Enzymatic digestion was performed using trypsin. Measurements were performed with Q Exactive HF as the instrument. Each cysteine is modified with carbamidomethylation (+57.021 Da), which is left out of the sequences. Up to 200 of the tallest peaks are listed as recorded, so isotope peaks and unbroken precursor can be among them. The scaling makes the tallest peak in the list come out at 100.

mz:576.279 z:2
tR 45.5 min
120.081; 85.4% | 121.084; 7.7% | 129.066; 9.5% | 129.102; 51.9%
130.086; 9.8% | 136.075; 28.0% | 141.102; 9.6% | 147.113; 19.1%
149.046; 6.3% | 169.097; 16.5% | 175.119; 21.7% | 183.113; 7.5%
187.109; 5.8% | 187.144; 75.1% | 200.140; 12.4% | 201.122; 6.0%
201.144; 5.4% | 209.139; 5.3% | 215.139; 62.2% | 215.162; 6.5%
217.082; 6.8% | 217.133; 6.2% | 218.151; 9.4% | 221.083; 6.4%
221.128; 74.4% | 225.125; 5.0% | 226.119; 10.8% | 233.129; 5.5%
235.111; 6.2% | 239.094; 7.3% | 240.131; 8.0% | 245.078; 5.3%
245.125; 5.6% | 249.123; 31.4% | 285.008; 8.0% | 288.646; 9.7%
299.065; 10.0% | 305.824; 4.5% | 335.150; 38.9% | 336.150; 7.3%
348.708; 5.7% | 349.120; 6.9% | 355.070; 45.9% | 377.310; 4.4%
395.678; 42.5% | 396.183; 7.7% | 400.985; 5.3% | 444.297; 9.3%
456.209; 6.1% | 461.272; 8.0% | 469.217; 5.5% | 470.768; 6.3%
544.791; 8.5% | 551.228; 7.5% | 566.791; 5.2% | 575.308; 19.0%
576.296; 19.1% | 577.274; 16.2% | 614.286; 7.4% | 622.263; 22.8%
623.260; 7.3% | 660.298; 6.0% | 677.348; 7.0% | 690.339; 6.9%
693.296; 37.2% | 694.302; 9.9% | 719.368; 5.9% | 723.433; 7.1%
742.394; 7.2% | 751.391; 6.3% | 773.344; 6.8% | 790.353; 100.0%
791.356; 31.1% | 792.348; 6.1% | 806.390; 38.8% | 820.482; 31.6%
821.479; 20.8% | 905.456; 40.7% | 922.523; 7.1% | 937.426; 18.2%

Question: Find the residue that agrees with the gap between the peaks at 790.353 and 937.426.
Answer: Gap of 147.073 observed, consistent with residue mass 147.068 for phenylalanine (F).

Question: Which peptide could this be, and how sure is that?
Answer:
- TIFPAATDCR, secure, 99%

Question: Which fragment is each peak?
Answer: 120.081 (immonium F), 121.084 (immonium F+i), 141.102 (int PA-CO), 169.097 (int PA), 175.119 (y1), 187.144 (a2), 215.139 (b2), 217.082 (int TD), 335.150 (y2), 336.150 (y2+i), 395.678 (y7²⁺), 396.183 (y7²⁺+i), 456.209 (int PAATD), 469.217 (y8²⁺), 551.228 (y4), 622.263 (y5), 693.296 (y6), 694.302 (y6+i), 790.353 (y7), 791.356 (y7+i), 937.426 (y8)

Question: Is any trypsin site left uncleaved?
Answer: None.